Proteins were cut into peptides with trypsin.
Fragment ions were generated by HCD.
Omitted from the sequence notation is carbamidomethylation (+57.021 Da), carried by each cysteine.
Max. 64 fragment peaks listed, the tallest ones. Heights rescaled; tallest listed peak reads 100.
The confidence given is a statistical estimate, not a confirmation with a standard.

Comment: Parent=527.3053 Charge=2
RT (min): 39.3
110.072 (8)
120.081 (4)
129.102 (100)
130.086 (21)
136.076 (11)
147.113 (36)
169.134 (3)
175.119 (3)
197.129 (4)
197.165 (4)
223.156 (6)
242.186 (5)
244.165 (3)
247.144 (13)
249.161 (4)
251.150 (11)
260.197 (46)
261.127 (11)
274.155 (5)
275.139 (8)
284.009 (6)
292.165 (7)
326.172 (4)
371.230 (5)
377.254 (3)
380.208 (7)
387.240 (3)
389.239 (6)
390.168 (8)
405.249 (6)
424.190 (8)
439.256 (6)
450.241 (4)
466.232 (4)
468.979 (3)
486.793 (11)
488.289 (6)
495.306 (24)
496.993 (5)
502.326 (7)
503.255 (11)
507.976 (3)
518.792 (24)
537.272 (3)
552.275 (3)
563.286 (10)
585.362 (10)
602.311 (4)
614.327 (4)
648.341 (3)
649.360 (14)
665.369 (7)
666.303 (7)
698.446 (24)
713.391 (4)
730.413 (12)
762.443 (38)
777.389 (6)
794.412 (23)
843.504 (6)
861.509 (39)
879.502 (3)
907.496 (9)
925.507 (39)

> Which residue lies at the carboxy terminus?
K, lysine.

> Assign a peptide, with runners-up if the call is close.
KYIM(ox)LEIK, probability 99%

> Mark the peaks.
y1: 147.113
y2: 260.197
y3: 389.239
y4: 502.326
y5: 649.360
y6: 762.443
y7: 925.507
b2: 292.165
b3: 405.249
b5: 665.369
b6: 794.412
b7: 907.496
y1-H2O: 129.102
y1-NH3: 130.086
y2-H2O: 242.186
y3-H2O: 371.230
y5-CH4SO: 585.362
y6-CH4SO: 698.446
y7-CH4SO: 861.509
b2-H2O: 274.155
b2-NH3: 275.139
b3-H2O: 387.240
b4-CH4SO: 488.289
b5-NH3: 648.341
b6-CH4SO: 730.413
b6-NH3: 777.389
a3: 377.254
a7: 879.502
p-CH4SO++: 495.306
p-NH3++: 518.792
int IM(ox): 261.127
int M(ox)LE: 390.168
int YIM(ox): 424.190
int IM(ox)LE: 503.255
int YIM(ox)L: 537.272
Y immonium: 136.076

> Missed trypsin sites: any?
Yes: after K1 (1 in all).